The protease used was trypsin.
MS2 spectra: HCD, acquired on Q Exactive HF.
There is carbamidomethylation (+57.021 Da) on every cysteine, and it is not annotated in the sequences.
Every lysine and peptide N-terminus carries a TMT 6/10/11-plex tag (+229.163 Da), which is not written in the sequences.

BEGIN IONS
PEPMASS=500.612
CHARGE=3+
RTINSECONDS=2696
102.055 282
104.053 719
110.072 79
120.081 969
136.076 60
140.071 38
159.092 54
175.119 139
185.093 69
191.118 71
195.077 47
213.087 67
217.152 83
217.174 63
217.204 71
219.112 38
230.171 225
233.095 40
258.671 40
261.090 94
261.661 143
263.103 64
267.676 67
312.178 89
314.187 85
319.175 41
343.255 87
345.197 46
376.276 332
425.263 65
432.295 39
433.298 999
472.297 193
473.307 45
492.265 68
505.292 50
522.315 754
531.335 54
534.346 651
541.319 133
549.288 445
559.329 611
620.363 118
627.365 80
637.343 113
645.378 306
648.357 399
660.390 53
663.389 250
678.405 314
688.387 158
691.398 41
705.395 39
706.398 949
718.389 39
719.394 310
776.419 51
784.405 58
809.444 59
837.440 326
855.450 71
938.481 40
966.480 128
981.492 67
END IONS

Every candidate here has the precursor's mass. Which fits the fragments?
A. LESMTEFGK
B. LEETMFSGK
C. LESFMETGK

The answer is C.

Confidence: high, 99%
Explained peaks: 433.298 = y2, 120.081 = immonium F, 706.398 = b4, 104.053 = immonium M, 534.346 = y3, 559.329 = b3, 376.276 = y1, 837.440 = b5, 678.405 = a4, 645.378 = y4-H2O, 102.055 = immonium E, 663.389 = y4, 230.171 = cleaved tag, 472.297 = b2, 688.387 = b4-H2O, 541.319 = b3-H2O, 966.480 = b6, 261.090 = int ME, 343.255 = b1, 217.152 = y2++, 267.676 = y3++, 809.444 = a5, 531.335 = a3, 776.419 = y5-H2O, 258.671 = y3-H2O++, 938.481 = a6, 233.095 = int ME-CO
Likely also present: DFGVAFDPLHR/3 at m/z 501.60, with 175.119 = y1, 312.178 = y2, 425.263 = y3, 492.265 = b2, 522.315 = y4, 549.288 = b3, 637.343 = y5, 648.357 = b4, 719.394 = b5, 855.450 = y7, 981.492 = b7